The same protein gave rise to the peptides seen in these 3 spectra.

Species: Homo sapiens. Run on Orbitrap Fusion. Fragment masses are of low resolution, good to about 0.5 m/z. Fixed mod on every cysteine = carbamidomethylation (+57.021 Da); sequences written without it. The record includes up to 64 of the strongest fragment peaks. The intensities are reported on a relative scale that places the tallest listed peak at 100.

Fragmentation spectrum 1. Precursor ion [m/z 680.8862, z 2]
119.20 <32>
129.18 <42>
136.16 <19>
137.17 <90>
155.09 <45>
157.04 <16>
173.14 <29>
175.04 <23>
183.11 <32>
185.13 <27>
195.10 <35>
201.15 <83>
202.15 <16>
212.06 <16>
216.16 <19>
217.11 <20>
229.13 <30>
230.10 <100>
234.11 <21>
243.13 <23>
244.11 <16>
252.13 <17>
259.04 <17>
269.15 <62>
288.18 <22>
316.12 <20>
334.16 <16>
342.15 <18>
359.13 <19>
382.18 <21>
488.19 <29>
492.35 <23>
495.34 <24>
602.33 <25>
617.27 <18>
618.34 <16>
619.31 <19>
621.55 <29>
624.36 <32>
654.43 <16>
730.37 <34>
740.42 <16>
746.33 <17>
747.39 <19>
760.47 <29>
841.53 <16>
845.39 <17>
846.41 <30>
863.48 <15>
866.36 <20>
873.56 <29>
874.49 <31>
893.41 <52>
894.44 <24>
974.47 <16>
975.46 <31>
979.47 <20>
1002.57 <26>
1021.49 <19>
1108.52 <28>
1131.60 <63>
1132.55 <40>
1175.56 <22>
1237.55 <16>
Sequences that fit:
1) TQEELK(+8.01)ELLNK(+8.01) [99%]
Fragment assignments: 137.17 is y_1-H2O, 155.09 is y_1, 212.06 is b_2-H2O, 230.10 is b_2, 252.13 is y_2-NH3, 269.15 is y_2, 342.15 is b_3-NH3, 359.13 is b_3, 382.18 is y_3, 488.19 is b_4, 495.34 is y_4, 624.36 is y_5, 760.47 is y_6, 866.36 is b_7, 873.56 is y_7, 979.47 is b_8, 1002.57 is y_8, 1131.60 is y_9, 1132.55 is y_9+i

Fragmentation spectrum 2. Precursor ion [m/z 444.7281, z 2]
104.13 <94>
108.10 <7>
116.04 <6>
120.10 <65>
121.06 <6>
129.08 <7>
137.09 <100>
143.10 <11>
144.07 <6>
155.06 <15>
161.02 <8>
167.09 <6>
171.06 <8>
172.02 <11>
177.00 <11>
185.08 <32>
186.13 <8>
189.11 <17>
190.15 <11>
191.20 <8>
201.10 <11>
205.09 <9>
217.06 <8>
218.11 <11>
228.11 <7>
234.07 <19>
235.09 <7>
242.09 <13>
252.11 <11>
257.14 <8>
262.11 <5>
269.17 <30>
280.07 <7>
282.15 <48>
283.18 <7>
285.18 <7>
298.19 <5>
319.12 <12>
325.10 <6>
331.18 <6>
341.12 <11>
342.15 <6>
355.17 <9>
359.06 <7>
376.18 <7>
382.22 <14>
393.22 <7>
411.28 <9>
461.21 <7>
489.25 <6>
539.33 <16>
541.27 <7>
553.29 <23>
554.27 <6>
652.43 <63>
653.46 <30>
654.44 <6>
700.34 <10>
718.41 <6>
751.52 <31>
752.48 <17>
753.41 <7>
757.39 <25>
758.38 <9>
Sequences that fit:
1) MGFGNLNK(+8.01) [99%]
Fragment assignments: 120.10 is imm. F, 137.09 is y_1-H2O, 155.06 is y_1, 161.02 is a_2, 171.06 is b_2-H2O, 189.11 is b_2, 252.11 is y_2-NH3, 269.17 is y_2, 382.22 is y_3, 393.22 is b_4, 489.25 is b_5-H2O, 553.29 is y_5, 554.27 is y_5+i, 700.34 is y_6, 757.39 is y_7, 758.38 is y_7+i

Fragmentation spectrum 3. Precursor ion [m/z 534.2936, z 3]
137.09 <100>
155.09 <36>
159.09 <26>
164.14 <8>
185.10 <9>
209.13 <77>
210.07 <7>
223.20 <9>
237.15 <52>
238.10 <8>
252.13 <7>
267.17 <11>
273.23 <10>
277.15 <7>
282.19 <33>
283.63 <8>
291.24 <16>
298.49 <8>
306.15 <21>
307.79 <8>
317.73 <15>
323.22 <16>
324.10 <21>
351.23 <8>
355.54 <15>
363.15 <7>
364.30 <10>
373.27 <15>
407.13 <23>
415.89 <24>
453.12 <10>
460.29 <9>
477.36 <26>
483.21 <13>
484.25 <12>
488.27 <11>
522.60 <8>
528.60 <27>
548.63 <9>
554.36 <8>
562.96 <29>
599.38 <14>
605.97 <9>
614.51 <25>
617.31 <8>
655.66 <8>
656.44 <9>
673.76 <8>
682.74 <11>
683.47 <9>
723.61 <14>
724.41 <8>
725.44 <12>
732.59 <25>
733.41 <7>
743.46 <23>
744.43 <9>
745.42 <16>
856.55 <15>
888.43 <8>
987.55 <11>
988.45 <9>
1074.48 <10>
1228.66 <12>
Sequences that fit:
1) HVK(+8.01)DEQIEHWK(+8.01)K(+8.01) [99%]
Fragment assignments: 137.09 is y_1-H2O, 155.09 is y_1, 159.09 is imm. W, 209.13 is a_2, 237.15 is b_2, 273.23 is y_2-H2O, 291.24 is y_2, 307.79 is y_4^2, 364.30 is b_6-H2O^2, 373.27 is b_3 or b_6^2, 460.29 is y_3-NH3 or a_4, 477.36 is y_3, 488.27 is b_4, 528.60 is prec-H2O^3, 562.96 is b_9^2, 599.38 is b_5-H2O, 605.97 is y_9-H2O^2, 614.51 is y_4, 617.31 is b_5, 655.66 is b_10^2, 723.61 is y_11-H2O^2 or b_11^2, 725.44 is y_5-H2O, 732.59 is y_11^2, 743.46 is y_5, 744.43 is y_5+i, 745.42 is b_6, 856.55 is y_6, 987.55 is b_8, 988.45 is b_8+i, 1228.66 is y_9

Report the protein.
Lysine-specific histone demethylase 1A (KDM1A, O60341).

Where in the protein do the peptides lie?
HVKDEQIEHWKK (422-433), TQEELKELLNK (437-447), MGFGNLNK (654-661).

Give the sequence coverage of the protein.
31/852 residues (4%).